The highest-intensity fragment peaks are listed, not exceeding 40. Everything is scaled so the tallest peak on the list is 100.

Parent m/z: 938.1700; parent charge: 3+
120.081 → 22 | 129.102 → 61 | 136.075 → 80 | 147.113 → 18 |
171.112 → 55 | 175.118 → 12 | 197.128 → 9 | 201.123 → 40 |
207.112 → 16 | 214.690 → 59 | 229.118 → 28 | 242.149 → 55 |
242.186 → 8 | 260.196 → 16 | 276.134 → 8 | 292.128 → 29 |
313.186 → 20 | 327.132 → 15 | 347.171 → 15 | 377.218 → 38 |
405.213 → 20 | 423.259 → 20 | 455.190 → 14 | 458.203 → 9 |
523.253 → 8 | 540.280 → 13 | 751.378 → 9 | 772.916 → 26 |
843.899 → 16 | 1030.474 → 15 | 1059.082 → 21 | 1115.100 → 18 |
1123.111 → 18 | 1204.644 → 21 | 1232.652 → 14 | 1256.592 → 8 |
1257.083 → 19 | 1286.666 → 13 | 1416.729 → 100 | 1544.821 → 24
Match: LGAYYQFQALIKPSPDNIQELYLK (high, 90%)
PTMs: none | Precursor error: +1.2 ppm | Matched intensity: 71% | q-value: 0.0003
Assignments:
mz,ion
147.113,y1
260.196,y2
423.259,y3
1232.652,y10
1416.729,y12
1544.821,y13
772.916,y13²⁺
1059.082,y18²⁺
1123.111,y19²⁺
1204.644,y20²⁺
171.112,b2
242.149,b3
405.213,b4
129.102,y1-H2O
242.186,y2-H2O
377.218,a4
276.134,internal QF
292.128,internal YQ
313.186,internal QAL
327.132,internal YY
347.171,internal FQA
455.190,internal YYQ
120.081,imm(F)
136.075,imm(Y)

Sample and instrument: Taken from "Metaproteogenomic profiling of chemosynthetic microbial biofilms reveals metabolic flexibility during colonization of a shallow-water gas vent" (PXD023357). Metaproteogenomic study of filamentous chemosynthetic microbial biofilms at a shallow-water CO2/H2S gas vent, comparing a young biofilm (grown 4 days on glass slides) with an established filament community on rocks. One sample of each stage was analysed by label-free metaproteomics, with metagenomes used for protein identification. Conditions of this sample: organism: microbial mat metagenome (Epsilon- and Gammaproteobacteria); material: filamentous microbial biofilm; setting: shallow-water marine gas vent, about 3 m depth; extract: total protein, Laemmli buffer and urea, in-gel trypsin digest; method: label-free nanoLC-MS/MS, C18, Q Exactive HF, data-dependent acquisition. The proteins underwent trypsin digestion.